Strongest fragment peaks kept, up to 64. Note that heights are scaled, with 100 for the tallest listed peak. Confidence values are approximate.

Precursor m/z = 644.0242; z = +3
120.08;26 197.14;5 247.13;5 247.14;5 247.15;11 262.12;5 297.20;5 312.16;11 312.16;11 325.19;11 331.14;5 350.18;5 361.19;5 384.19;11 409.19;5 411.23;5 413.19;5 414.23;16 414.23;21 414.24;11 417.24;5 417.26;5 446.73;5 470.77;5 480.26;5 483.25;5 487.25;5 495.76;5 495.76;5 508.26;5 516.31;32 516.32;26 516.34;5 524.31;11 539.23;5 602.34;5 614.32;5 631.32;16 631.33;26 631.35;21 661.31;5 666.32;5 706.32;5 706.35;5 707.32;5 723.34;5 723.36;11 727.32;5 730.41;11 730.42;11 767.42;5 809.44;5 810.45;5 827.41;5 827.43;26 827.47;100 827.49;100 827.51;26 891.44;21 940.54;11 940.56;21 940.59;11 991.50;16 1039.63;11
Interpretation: VFNFSAGPAVLPVDVLER (99%)
PTMs: none | Calculated mass: 1929.0360 Da | Precursor mass error: +7.6 ppm | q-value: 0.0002 | Protein: Phosphoserine aminotransferase (CHLRE_07g331550v5, A8IH03) | Measured neutral mass: 1929.051 Da | Residues whose order the peaks leave open: V1-F2, S5-A6, P8-A9, L16-R18
Ion assignments: 120.08 imm(F) | 247.14 b2 | 325.19 GPAV internal | 361.19 b3 | 414.23 y7 2+ | 417.24 y3 | 470.77 y8 2+ | 480.26 a4 | 508.26 b4 | 516.31 y4 | 614.32 y5-NH3 | 631.33 y5 | 666.32 b6 | 706.32 b7-NH3 | 723.34 b7 | 730.41 y6 | 809.44 y7-H2O | 810.45 y7-H2O isotope | 827.47 y7 | 891.44 b9 | 940.54 y8 | 1039.63 y9

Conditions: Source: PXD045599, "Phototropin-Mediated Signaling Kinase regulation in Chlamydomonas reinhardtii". This one is from Chlamydomonas reinhardtii. Cell lysis, methanol-chloroform precipitation, trypsin digestion, C18 cleanup, Fe-IMAC phosphopeptide enrichment, nanoUPLC C18 separation, TripleTOF 5600, label-free. Proteins were digested with trypsin. Acquisition instrument: TripleTOF 5600.